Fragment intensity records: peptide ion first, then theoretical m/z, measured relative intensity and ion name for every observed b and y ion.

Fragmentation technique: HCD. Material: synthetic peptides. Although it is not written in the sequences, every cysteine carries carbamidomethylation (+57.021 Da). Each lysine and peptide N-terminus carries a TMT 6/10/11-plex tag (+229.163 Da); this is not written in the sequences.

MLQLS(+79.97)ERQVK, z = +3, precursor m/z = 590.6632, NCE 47
361.211 84 b1+
376.276 100 y1+
380.256 16 y4++
444.777 3 y5++
474.295 59 b2+
475.344 35 y2+
602.353 53 b3+
603.403 21 y3+
715.437 8 b4+

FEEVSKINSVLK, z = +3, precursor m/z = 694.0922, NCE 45
376.276 77 y1+
377.239 42 b1+
489.360 60 y2+
506.281 58 b2+
588.428 17 y3+
589.845 25 b6++
630.426 3 y7++
635.324 100 b3+
646.387 8 b7++
673.942 5 y8++
675.460 25 y4+
703.408 25 b8++
723.476 2 y9++
734.392 47 b4+
746.924 14 b9++
787.998 3 y10++
789.503 32 y5+
796.458 4 b10++
821.424 32 b5+
852.519 2 y11++
853.000 2 b11++
902.587 14 y6+
1178.682 3 b6+
1291.766 3 b7+
1346.877 2 y8+
1405.809 3 b8+
1492.841 1 b9+

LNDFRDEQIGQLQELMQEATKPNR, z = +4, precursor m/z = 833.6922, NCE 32
458.282 11 y6++
572.324 78 b3+
773.397 11 b11++
829.939 33 b12++
920.815 100 y21+++
958.489 11 b14++
986.528 11 y15++

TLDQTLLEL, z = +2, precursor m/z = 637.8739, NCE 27
132.102 6 y1+
261.145 12 y2+
374.229 9 y3+
559.329 6 b3+
687.387 11 b4+
788.435 65 b5+
901.519 100 b6+
1014.603 51 b7+
1143.646 8 b8+